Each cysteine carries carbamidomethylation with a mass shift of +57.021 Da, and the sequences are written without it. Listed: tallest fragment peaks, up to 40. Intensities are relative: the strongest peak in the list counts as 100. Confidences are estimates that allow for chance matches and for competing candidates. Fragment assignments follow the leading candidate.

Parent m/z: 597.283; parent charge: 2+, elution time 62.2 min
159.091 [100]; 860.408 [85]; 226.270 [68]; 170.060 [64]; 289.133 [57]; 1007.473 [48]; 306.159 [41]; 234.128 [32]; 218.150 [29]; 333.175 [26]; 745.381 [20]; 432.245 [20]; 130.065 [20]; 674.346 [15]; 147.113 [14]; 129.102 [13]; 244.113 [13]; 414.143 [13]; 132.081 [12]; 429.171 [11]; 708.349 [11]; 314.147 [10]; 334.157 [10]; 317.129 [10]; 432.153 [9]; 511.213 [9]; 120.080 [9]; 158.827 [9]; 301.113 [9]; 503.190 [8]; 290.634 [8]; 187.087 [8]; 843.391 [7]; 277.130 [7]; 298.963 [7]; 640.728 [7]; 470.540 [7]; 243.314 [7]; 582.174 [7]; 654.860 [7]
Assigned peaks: y1 +K (147.113) | y2 +A (218.150) | y3 +D (333.175) | y4 +V (432.245) | y6 +NQ (674.346) | y7 +A (745.381) | y8 +D (860.408) | y9 +F (1007.473) | b2 +WF (334.157) | y1-H2O (129.102) | a2 (306.159) | int DAN (301.113) | int ANQ (314.147) | int DANQ (429.171) | immonium F (120.080) | immonium W (159.091)
Peptide call: WFDANQVDAK
Confidence: 0.99
Modified residues: none
Elemental formula: C54H76N14O17
Share of listed intensity explained: 53%
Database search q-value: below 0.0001
Precursor neutral mass: 1192.551 Da
Residues the ladder does not order: N5-Q6

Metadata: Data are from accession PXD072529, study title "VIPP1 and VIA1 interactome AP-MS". The study covers Synechocystis sp. PCC 6803 and Chlamydomonas reinhardtii. Sample conditions: extract: co-immunoprecipitation eluate, in-gel trypsin digest. The peptides result from digestion with trypsin. Fragmentation method: HCD.